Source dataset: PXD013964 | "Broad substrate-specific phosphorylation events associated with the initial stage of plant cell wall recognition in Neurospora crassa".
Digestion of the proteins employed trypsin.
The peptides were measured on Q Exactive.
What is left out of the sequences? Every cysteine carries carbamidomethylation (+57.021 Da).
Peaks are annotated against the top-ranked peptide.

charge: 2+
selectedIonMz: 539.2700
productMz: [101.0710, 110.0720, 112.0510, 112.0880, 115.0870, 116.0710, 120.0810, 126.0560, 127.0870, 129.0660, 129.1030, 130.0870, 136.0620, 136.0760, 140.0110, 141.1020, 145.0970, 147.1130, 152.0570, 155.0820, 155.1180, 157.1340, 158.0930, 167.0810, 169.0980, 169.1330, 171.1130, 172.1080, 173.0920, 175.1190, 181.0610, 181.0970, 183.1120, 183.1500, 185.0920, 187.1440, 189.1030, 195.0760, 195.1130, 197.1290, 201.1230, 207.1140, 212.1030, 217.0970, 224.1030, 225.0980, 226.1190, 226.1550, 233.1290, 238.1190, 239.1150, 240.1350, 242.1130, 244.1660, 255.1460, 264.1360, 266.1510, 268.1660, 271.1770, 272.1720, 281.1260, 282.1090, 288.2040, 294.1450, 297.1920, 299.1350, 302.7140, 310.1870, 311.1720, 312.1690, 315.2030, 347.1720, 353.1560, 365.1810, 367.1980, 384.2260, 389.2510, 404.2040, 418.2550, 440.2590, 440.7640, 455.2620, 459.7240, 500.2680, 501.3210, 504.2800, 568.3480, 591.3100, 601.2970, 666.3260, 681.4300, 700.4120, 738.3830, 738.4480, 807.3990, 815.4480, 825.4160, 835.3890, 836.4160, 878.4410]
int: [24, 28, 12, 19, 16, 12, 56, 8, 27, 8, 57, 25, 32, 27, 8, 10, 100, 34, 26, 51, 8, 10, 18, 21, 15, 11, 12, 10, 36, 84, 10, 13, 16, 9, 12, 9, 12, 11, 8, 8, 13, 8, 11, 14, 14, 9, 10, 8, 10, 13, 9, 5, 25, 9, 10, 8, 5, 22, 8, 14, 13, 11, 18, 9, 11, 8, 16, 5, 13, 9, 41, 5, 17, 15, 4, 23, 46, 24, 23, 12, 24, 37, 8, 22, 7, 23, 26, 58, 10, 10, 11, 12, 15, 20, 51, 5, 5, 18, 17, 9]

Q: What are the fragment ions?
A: 147.1130 [y(1)], 315.2030 [y(3)], 666.3260 [y(6)], 242.1130 [b(3)], 299.1350 [b(4)], 129.1030 [y(1)-H2O], 130.0870 [y(1)-NH3], 201.1230 [y(2)-NH3], 297.1920 [y(3)-H2O], 384.2260 [y(4)-H3PO4], 455.2620 [y(5)-H3PO4], 568.3480 [y(6)-H3PO4], 681.4300 [y(7)-H3PO4], 738.4480 [y(8)-H3PO4], 418.2550 [y(9)-H3PO4 2+], 224.1030 [b(3)-H2O], 281.1260 [b(4)-H2O]

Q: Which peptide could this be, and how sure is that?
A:
- SGPGLLAS[Phospho]PAK	secure, 99%